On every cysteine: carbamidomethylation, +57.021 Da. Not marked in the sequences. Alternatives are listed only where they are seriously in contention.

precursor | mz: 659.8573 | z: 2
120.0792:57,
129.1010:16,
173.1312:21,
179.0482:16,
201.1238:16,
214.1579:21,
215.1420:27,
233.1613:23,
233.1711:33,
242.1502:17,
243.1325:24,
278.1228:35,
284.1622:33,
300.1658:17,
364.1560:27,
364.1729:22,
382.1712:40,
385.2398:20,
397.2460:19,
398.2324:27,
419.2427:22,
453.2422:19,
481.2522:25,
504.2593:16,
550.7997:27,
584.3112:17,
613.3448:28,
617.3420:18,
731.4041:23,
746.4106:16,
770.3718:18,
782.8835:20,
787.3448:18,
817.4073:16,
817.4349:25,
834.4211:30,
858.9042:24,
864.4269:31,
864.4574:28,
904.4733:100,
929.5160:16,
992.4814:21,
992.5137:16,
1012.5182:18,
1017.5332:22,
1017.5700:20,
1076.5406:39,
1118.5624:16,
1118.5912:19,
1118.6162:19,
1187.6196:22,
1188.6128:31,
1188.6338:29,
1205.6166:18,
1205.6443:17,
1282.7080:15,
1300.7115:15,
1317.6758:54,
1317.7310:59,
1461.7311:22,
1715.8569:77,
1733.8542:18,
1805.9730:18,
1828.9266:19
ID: ISTLSAELEEVK
Probability correct: 0.99
Precursor mass error: -2.1 ppm
Explained intensity: 24%
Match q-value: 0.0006
Assignments: 504.2593 [y4], 617.3420 [y5], 817.4349 [y7], 904.4733 [y8], 1017.5332 [y9], 1118.5912 [y10], 1205.6166 [y11], 201.1238 [b2], 129.1010 [y1-H2O], 550.7997 [y10-H2O++], 1187.6196 [y11-H2O], 1188.6128 [y11-NH3], 284.1622 [b3-H2O], 397.2460 [b4-H2O], 173.1312 [a2]

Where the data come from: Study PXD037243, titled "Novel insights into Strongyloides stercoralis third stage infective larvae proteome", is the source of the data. Sample: Strongyloides stercoralis. Sample details: material: infective third-stage larvae (iL3); time: 3 days agar plate culture; extract: RapiGest SF in TEAB lysate, tryptic digest. The peptides come from proteins digested with trypsin. Acquired on TripleTOF 5600.